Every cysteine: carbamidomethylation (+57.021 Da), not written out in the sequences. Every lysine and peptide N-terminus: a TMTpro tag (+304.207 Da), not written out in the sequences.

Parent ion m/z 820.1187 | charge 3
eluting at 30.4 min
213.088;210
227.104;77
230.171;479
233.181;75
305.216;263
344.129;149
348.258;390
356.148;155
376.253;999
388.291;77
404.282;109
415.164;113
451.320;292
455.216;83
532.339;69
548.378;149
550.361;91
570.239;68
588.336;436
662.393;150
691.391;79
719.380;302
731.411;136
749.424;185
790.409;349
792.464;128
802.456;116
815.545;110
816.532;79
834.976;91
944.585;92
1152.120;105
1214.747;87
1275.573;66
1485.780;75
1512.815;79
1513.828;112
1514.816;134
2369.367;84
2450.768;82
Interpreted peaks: {"451.320": "y1+ +K", "550.361": "y4++ +ESK", "1214.747": "y5+ +D", "834.976": "y9++", "376.253": "b1+ +A", "588.336": "b3+ +PD", "719.380": "b4+ +M", "790.409": "b5+ +A", "348.258": "a1+", "213.088": "internal PD", "227.104": "internal PE", "344.129": "internal PDM", "356.148": "internal PEE", "455.216": "internal PEEV", "305.216": "cleaved tag"}
Assignment: APDMAPEEVDESKK
Confidence: high
Mods: only the fixed ones | Elemental formula: C88[13C]21H179N19[15N]6O35S | Protein match: Neurabin-2 (Ppp1r9b, Q6R891) | Location: 371-384 | Taxon: Mus musculus | Precursor neutral mass: 2457.334 Da | Order not fixed by the main ion series: P2-D3, P6-V9, E11-K13

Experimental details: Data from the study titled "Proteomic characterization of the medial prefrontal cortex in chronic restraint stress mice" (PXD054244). The sample material stems from Mus musculus. Experimental condition: material: medial prefrontal cortex. Proteolysis: trypsin. MS/MS acquired on Orbitrap Fusion Lumos.